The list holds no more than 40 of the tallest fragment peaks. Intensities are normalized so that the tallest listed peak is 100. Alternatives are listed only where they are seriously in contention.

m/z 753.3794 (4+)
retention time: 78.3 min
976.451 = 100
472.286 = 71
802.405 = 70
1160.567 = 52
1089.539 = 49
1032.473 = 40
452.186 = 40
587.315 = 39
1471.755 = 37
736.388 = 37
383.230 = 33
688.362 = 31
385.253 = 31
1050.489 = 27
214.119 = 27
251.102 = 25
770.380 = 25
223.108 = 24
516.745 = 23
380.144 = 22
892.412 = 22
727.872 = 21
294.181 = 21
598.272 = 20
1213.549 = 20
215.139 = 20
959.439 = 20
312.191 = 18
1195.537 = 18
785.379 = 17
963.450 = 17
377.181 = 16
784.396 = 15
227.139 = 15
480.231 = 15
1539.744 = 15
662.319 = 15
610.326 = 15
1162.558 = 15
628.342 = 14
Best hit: ADHQPLTEASYVNLPTIALC(pam)NTDSPLR, probability 99%
Modified residues: propionamide on C20
Precursor error: +0.6 ppm
Share of listed intensity explained: 92%
Bonds covered: 15 of 26
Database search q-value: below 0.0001
Protein: Small ribosomal subunit protein uS2 (RPSA, P26452)
Organism: Bos taurus
What each peak is: int. VN = 214.119, int. LT = 215.139, int. SY-CO = 223.108, int. SY = 251.102, int. PLT-H2O = 294.181, int. PLT = 312.191, int. YVN = 377.181, int. PTIA = 383.230, y3 = 385.253, b4 = 452.186, y4 = 472.286, b10-H2O++ = 516.745, y5 = 587.315, b11-H2O++ = 598.272, b6 = 662.319, y6 = 688.362, y13-NH3++ = 727.872, y13++ = 736.388, b14++ = 770.380, y7-H2O = 784.396, y7-NH3 = 785.379, y7 = 802.405, b8 = 892.412, y8-NH3 = 959.439, b9 = 963.450, y8 = 976.451, b10-H2O = 1032.473, b10 = 1050.489, y9 = 1089.539, y10 = 1160.567, b11-H2O = 1195.537, b11 = 1213.549, y13 = 1471.755, b14 = 1539.744

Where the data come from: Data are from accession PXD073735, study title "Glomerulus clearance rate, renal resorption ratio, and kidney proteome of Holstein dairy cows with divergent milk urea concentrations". Biological source: Bos taurus. Experimental condition: strain: German Holstein; material: kidney cortex and medulla; medium: total mixed ration, 15% crude protein. Digested with trypsin. Spectrometer: Q Exactive HF.